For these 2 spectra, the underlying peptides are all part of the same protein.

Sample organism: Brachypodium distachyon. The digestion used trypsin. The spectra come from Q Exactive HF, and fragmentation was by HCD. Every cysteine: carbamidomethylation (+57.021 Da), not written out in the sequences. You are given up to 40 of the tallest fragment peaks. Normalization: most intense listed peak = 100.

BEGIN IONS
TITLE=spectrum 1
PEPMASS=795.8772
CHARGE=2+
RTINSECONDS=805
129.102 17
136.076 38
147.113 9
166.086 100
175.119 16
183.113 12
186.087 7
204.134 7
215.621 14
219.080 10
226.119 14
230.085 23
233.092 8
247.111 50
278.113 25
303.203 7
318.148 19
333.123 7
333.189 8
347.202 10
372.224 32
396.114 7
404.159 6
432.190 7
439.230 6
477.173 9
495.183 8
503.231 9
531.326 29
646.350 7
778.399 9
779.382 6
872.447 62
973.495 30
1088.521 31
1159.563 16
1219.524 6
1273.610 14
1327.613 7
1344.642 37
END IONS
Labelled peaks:
175.119  y1+
183.113  b2-CH4SO+
186.087  int(AN)
219.080  int(M[Oxidation]A)
247.111  b2+
318.148  b3+
333.123  int(M[Oxidation]AN)
347.202  y3+
404.159  int(M[Oxidation]ANA)
432.190  b4+
439.230  b5-CH4SO+
503.231  b5+
531.326  y5+
646.350  y6+
872.447  y8+
973.495  y9+
1088.521  y10+
1159.563  y11+
1273.610  y12+
1327.613  y13-NH3+
1344.642  y13+
Possible identities:
  VM[Oxidation]ANADTPEDALTAR: 99%

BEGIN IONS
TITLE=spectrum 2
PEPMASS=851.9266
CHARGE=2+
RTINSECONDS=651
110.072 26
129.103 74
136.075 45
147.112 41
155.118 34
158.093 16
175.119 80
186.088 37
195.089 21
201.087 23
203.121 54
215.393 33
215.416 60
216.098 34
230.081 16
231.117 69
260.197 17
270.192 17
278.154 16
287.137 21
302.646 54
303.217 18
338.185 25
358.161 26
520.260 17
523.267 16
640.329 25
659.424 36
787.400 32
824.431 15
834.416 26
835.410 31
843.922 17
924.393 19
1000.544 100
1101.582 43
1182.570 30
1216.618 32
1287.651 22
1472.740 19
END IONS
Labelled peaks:
129.103  y1-H2O+
147.112  y1+
203.121  a2+
231.117  b2+
303.217  y2+
659.424  y6+
1000.544  y9+
1101.582  y10+
1216.618  y11+
1287.651  y12+
1472.740  y14+
Possible identities:
  VMANADTPEDALTARK: 99%

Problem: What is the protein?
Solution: Pyruvate, phosphate dikinase (LOC100840523, A0A0Q3J0Y5).

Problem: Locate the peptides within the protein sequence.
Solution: VMANADTPEDALTAR (609-623), VMANADTPEDALTARK (609-624).

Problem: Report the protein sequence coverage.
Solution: 16 out of 946 residues (2%).